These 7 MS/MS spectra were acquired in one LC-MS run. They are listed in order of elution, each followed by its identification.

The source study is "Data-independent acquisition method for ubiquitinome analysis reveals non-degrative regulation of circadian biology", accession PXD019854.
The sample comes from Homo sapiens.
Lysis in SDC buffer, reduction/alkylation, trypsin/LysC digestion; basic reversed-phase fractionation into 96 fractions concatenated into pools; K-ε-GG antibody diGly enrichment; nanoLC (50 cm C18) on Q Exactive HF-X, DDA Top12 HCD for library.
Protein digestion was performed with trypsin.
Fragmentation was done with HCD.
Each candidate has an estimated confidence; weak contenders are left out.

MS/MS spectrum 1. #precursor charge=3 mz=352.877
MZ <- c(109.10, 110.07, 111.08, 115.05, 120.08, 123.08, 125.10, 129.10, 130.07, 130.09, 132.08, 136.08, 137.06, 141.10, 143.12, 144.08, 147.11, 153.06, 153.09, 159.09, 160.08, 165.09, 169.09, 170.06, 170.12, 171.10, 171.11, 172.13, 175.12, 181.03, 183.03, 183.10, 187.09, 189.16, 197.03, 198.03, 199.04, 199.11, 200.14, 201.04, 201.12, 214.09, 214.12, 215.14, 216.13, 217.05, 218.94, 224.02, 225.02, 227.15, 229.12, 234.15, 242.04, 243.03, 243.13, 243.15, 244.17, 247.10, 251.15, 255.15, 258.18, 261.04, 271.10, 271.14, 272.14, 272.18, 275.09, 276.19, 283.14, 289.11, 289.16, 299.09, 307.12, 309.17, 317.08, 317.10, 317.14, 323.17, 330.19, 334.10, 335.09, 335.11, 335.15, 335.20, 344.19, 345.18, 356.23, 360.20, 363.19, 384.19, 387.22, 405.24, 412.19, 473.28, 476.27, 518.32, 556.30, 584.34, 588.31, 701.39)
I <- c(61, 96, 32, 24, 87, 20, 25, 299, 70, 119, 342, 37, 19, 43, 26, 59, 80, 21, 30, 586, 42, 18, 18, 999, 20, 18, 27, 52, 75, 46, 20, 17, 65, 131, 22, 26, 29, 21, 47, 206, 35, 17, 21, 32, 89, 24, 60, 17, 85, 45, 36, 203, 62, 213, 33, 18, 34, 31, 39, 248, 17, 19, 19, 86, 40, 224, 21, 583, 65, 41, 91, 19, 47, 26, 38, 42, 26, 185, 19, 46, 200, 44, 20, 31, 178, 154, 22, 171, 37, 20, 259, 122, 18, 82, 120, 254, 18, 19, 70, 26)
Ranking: {"LK[GG]IDLANR": 0.90}
Annotation: 175.12 y1, 272.14 y2-NH3, 289.16 y2, 356.23 b2, 360.20 y3, 473.28 y4, 584.34 b4, 588.31 y5, 701.39 y6

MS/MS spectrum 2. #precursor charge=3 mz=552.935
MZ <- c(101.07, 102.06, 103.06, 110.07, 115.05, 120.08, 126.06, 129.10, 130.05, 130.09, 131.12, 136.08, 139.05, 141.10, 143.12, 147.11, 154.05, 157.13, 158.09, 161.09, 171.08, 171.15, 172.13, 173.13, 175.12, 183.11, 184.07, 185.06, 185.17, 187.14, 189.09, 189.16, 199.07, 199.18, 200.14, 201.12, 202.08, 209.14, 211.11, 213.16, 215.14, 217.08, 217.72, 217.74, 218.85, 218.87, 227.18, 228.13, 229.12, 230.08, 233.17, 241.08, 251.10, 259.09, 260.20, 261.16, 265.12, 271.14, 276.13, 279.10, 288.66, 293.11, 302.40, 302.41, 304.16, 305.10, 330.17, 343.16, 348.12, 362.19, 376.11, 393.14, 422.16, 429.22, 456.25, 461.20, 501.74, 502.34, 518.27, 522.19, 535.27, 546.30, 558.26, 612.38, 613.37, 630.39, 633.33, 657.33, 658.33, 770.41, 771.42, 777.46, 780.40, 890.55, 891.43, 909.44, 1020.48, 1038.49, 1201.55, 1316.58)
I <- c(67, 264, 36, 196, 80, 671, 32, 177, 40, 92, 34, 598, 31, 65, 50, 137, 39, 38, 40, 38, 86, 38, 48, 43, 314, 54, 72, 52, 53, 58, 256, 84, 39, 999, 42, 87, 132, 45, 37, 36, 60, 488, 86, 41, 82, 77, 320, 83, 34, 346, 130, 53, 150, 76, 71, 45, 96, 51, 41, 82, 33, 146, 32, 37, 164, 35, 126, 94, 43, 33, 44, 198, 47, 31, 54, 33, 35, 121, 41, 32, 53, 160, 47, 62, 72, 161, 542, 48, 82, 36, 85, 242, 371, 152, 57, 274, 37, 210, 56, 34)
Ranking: {"IINDYEEFSK[GG]ER": 0.99}
Annotation: 102.06 immonium E, 120.08 immonium F, 136.08 immonium Y, 158.09 y1-NH3, 175.12 y1, 199.18 a2, 200.14 int. IN-CO, 202.08 int. ND-CO, 227.18 b2, 228.13 int. IN, 230.08 int. ND, 241.08 int. EE-H2O, 251.10 int. DY-CO, 259.09 int. EE, 265.12 int. YE-CO, 279.10 int. DY, 293.11 int. YE, 304.16 y2, 343.16 int. IND, 393.14 int. NDY, 422.16 int. YEE, 456.25 b4, 522.19 int. NDYE, 546.30 y3, 633.33 y4, 780.40 y5, 891.43 y6-H2O, 909.44 y6, 1020.48 y7-H2O, 1038.49 y7, 1201.55 y8, 1316.58 y9

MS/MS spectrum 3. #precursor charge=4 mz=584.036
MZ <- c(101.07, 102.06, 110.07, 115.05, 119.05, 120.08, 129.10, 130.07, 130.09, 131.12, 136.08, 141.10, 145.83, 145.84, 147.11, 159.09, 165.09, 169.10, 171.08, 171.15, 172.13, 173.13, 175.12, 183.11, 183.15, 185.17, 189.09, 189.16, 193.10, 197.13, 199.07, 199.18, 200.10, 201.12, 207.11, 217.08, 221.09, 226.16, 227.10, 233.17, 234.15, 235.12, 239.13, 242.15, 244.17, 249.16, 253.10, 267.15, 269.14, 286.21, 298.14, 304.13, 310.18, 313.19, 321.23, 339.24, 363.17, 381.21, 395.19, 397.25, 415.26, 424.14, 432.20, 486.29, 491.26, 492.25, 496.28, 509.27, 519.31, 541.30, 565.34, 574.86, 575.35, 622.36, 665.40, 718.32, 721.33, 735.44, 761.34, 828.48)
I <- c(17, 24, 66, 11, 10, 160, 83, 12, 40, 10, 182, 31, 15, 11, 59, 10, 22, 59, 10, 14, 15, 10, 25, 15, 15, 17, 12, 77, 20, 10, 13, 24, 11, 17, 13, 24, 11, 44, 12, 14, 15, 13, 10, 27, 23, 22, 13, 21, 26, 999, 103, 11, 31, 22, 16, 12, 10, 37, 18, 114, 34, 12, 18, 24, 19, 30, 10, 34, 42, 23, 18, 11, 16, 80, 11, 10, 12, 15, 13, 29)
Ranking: {"FFHSNQK[GG]DTSEYIIQAYK": 0.99}
Annotation: 101.07 immonium Q, 102.06 immonium E, 110.07 immonium H, 120.08 immonium F, 129.10 y1-H2O, 130.09 y1-NH3, 136.08 immonium Y, 147.11 y1, 267.15 a2, 310.18 y2, 313.19 int. IQA, 363.17 int. QAY, 381.21 y3, 432.20 b3, 491.26 y4-H2O, 492.25 y4-NH3, 509.27 y4, 622.36 y5, 718.32 b11^2, 735.44 y6, 761.34 b6

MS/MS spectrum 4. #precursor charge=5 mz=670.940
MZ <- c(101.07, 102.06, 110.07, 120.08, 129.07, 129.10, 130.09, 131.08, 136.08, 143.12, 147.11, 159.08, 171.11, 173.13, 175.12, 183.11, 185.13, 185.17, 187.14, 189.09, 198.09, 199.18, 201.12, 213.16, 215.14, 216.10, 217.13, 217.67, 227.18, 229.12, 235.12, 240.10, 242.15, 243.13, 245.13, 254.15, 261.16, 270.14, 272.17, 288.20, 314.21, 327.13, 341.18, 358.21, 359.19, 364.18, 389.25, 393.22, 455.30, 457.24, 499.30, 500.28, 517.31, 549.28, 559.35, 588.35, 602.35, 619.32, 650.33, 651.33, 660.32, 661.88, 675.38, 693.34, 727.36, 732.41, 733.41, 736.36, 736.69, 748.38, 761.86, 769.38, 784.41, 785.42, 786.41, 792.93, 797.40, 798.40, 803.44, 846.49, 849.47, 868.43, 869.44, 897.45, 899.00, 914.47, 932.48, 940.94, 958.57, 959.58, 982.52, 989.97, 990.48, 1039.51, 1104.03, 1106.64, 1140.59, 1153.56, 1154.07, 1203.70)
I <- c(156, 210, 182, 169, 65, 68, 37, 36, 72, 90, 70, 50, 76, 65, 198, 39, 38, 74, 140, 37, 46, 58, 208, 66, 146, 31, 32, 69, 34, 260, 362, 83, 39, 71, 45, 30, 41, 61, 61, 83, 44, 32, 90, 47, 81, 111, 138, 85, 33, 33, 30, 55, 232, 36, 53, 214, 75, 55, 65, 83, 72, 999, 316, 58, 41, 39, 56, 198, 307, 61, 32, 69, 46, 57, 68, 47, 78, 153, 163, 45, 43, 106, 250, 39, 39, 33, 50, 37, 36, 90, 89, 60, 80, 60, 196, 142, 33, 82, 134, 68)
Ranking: {"VEVK[GG]DVGC[Carbamidomethyl]SGLHRPQTEAEVLEQSAQTLR": 0.90}
Annotation: 101.07 immonium Q, 102.06 immonium E, 110.07 immonium H, 175.12 y1, 201.12 a2, 229.12 b2, 288.20 y2, 389.25 y3, 393.22 y7-H2O^2, 457.24 int. VK[GG]D, 499.30 y4-H2O, 500.28 y4-NH3, 517.31 y4, 588.35 y5, 675.38 y6, 693.34 b18^3, 736.36 b19^3, 736.69 b19^3+i, 769.38 b20^3, 785.42 y7-H2O, 786.41 y7-NH3, 803.44 y7, 914.47 y8-H2O, 932.48 y8, 1039.51 b18^2, 1104.03 b19^2, 1153.56 b20^2, 1154.07 b20^2+i
Further peaks fit a co-eluting peptide: LSSAIAFTYNPR, charge 2, m/z 670.35; its peaks: 272.17 y2, 359.19 b4, 549.28 y4, 650.33 y5, 797.40 y6, 868.43 y7

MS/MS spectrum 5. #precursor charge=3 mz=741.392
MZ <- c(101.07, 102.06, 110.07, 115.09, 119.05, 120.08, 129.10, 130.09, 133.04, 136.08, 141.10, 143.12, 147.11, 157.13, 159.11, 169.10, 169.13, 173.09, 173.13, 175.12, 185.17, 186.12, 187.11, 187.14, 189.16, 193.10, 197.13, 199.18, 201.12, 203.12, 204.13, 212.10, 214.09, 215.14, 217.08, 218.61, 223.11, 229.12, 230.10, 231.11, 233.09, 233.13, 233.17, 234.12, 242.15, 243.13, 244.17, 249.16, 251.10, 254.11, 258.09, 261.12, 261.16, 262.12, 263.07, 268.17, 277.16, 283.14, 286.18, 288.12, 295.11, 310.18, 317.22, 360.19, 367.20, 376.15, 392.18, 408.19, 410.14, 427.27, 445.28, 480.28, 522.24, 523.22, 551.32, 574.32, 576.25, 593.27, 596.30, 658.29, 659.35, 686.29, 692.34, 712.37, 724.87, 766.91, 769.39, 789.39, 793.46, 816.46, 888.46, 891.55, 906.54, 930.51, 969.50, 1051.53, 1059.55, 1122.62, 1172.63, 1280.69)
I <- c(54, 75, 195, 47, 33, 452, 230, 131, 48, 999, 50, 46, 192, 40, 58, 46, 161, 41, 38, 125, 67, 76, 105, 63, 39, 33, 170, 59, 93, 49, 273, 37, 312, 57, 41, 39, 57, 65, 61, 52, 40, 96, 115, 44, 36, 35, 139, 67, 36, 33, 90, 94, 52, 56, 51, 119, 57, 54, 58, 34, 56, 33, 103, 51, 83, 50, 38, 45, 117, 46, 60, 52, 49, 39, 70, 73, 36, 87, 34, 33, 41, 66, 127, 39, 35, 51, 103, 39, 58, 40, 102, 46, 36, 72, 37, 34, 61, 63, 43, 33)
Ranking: {"VSVVEYLLQHGADVHAK[GG]DK": 0.90}
Annotation: 101.07 immonium Q, 102.06 immonium E, 110.07 immonium H, 129.10 y1-H2O, 130.09 y1-NH3, 136.08 immonium Y, 147.11 y1, 159.11 a2, 169.10 b2-H2O, 187.11 b2, 268.17 b3-H2O, 286.18 b3, 392.18 int. VEY, 596.30 y10^2, 712.37 y5

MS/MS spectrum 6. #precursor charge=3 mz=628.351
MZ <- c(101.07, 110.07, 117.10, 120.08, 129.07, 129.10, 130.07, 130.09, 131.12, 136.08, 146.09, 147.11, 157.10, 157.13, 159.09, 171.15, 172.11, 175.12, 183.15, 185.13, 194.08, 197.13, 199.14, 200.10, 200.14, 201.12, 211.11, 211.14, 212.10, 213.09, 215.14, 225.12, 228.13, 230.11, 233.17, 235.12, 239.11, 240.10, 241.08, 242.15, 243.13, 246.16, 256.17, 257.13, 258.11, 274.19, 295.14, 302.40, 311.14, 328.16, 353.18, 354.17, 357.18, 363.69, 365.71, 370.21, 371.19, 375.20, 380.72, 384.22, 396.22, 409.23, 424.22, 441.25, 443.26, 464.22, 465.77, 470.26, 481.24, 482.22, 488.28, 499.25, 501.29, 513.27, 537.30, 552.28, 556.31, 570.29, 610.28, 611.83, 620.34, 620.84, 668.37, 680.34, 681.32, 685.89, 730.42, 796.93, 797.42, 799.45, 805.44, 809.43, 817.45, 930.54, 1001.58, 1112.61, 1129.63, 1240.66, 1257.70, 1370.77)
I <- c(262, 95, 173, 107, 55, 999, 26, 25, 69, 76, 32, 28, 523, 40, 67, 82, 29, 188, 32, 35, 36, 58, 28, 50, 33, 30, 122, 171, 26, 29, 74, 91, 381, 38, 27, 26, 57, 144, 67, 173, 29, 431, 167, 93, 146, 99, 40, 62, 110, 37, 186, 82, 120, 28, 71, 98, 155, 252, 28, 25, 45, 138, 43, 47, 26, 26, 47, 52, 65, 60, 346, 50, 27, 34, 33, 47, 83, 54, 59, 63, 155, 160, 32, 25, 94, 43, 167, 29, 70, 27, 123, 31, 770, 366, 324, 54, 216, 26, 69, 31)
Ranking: {"GVVQELQQAISK[GG]LEAR": 0.99}
Annotation: 101.07 immonium Q, 129.10 a2, 157.10 b2, 157.13 int. AI-CO, 171.15 int. VV-CO, 172.11 int. QA-CO, 175.12 y1, 185.13 int. AI, 199.14 int. VV, 200.10 int. QA, 200.14 int. VQ-CO, 201.12 int. IS, 215.14 int. EL-CO, 225.12 int. EL-H2O, 228.13 int. VQ, 230.11 int. QE-CO, 240.10 int. QE-H2O, 242.15 int. LQ, 243.13 int. EL, 246.16 y2, 256.17 b3, 257.13 int. QQ, 258.11 int. QE, 328.16 int. QQA, 353.18 int. QEL-H2O, 357.18 int. VQE, 365.71 y5^2, 370.21 int. LQQ, 371.19 int. QEL, 375.20 y3, 384.22 b4, 409.23 y6^2, 441.25 int. LQQA, 443.26 int. ISK[GG], 465.77 y7^2, 470.26 int. VQEL, 488.28 y4, 499.25 int. QELQ, 501.29 y8^2, 513.27 b5, 556.31 y9-H2O^2, 620.34 y10-H2O^2, 620.84 y10-H2O^2+i, 685.89 y11^2, 730.42 y5, 799.45 y6-H2O, 805.44 y13-H2O^2, 817.45 y6, 930.54 y7, 1001.58 y8, 1112.61 y9-NH3, 1129.63 y9, 1240.66 y10-NH3, 1257.70 y10, 1370.77 y11

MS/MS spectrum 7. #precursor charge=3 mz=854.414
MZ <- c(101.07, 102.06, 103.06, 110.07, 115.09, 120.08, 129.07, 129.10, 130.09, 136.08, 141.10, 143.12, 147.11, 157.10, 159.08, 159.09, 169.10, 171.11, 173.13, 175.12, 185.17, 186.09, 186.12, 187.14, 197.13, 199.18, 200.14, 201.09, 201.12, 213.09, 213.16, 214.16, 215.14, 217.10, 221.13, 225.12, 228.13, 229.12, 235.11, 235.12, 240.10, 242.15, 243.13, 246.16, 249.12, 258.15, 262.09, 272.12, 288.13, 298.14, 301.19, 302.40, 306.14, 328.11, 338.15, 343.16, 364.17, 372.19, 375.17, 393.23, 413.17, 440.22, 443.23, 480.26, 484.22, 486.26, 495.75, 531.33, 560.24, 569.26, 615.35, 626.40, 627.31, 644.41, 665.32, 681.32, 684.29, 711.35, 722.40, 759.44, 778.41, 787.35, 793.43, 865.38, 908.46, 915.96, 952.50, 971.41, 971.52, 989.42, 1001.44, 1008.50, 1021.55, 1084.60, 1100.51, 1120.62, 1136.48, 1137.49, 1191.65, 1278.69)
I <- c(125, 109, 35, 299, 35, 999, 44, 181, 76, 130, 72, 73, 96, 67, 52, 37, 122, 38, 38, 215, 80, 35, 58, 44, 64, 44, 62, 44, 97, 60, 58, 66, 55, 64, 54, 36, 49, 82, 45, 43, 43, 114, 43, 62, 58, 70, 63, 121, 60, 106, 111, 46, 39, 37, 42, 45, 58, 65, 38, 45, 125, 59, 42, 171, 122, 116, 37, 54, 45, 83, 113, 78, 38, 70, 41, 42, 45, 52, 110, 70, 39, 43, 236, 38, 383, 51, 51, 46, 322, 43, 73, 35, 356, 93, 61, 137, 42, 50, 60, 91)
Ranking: {"VGDPAEDFGTFFSAVIDAK[GG]SFAR": 0.99}
Annotation: 102.06 immonium E, 120.08 immonium F, 129.10 a2, 157.10 b2, 175.12 y1, 246.16 y2, 258.15 int. SAV, 272.12 b3, 288.13 int. FGT-H2O, 298.14 int. PAE, 306.14 int. FGT, 393.23 y3, 413.17 int. DPAE, 440.22 b5, 480.26 y4, 560.24 int. PAEDF, 569.26 b6, 684.29 b7, 722.40 y5, 778.41 y13-NH3^2, 793.43 y6, 908.46 y7, 971.41 b10-H2O, 989.42 b10, 1021.55 y8, 1120.62 y9, 1191.65 y10, 1278.69 y11